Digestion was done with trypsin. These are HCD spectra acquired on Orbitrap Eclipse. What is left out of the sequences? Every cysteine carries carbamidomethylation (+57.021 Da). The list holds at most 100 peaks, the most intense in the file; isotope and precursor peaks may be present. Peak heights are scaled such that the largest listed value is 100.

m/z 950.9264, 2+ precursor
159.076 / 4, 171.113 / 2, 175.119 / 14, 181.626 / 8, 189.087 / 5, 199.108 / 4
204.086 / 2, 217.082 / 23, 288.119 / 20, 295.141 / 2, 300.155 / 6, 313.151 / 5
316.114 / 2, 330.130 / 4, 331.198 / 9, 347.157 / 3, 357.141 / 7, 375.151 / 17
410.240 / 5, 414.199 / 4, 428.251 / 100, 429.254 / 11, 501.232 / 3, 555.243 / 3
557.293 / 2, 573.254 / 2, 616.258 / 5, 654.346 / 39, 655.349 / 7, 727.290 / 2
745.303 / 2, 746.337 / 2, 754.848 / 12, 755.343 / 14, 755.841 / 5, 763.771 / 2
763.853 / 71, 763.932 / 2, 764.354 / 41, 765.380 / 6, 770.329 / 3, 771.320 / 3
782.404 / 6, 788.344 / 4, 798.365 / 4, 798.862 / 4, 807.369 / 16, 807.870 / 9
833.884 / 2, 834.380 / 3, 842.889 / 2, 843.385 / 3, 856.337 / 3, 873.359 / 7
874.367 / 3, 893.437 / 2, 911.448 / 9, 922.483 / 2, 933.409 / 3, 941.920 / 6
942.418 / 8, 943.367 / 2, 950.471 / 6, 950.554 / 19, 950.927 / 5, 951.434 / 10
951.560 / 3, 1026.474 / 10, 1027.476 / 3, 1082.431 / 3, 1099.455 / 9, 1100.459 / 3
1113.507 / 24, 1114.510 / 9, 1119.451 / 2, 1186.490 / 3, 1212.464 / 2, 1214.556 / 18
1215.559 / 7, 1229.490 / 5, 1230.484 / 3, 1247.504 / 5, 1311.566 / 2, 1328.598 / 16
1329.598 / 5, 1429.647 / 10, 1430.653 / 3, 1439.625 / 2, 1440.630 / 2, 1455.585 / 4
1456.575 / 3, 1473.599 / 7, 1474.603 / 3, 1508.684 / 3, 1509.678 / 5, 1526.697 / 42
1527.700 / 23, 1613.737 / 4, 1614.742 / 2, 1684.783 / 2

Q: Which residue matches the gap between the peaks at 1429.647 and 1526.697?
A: That is a gap of 97.050, so it matches proline (P) (residue mass 97.053).

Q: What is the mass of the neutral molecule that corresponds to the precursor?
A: The m/z less the proton mass (1.00728), all multiplied by 2, is 1899.838 Da.

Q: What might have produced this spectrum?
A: SEASPTNTSDEQPEPPSK [0.99]

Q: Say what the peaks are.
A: 159.076 is int(AS), 171.113 is int(PT-CO), 189.087 is a2, 199.108 is int(PT), 217.082 is b2, 288.119 is b3, 295.141 is int(PTN-H2O), 313.151 is int(PTN), 331.198 is y3, 347.157 is a4, 357.141 is b4-H2O, 375.151 is b4, 410.240 is y4-H2O, 414.199 is int(PTNT), 428.251 is y4, 429.254 is y4 isotope, 501.232 is int(PTNTS), 555.243 is b6-H2O, 557.293 is y5, 573.254 is b6, 616.258 is int(PTNTSD), 654.346 is y6, 655.349 is y6 isotope, 754.848 is y14-H2O 2+, 755.343 is y14-NH3 2+, 755.841 is y14-NH3 2+ isotope, 763.853 is y14 2+, 764.354 is y14 2+ isotope, 765.380 is y7-NH3, 770.329 is b8-H2O, 771.320 is b8-NH3, 782.404 is y7, 788.344 is b8, 798.365 is y15-H2O 2+, 798.862 is y15-H2O 2+ isotope, 807.369 is y15 2+, 807.870 is y15 2+ isotope, 833.884 is y16-H2O 2+, 834.380 is y16-NH3 2+, 842.889 is y16 2+, 843.385 is y16 2+ isotope, 893.437 is y8-H2O, 911.448 is y8, 941.920 is p-H2O 2+, 942.418 is p-H2O 2+ isotope, 950.927 is p 2+, 951.434 is p 2+ isotope, 1026.474 is y9, 1027.476 is y9 isotope, 1113.507 is y10, 1114.510 is y10 isotope, 1119.451 is b11, 1214.556 is y11, 1215.559 is y11 isotope, 1229.490 is b12-H2O, 1230.484 is b12-H2O isotope, 1247.504 is b12, 1311.566 is y12-NH3, 1328.598 is y12, 1329.598 is y12 isotope, 1429.647 is y13, 1430.653 is y13 isotope, 1455.585 is b14-H2O, 1473.599 is b14, 1474.603 is b14 isotope, 1508.684 is y14-H2O, 1509.678 is y14-NH3, 1526.697 is y14, 1527.700 is y14 isotope, 1613.737 is y15, 1614.742 is y15 isotope, 1684.783 is y16

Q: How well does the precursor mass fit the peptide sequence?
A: That is an error of +2.6 ppm, since the calculated m/z is 950.9240.

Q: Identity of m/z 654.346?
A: The annotation at m/z 654.346 is y6, which stands for the last 6 residues (PEPPSK), charge 1+.

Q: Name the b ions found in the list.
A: b2, b3, b4, b6, b8, b11, b12 and b14.

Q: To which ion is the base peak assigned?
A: The ion y4 gives the peak at m/z 428.251; it corresponds to the last 4 residues (PPSK), charge 1+.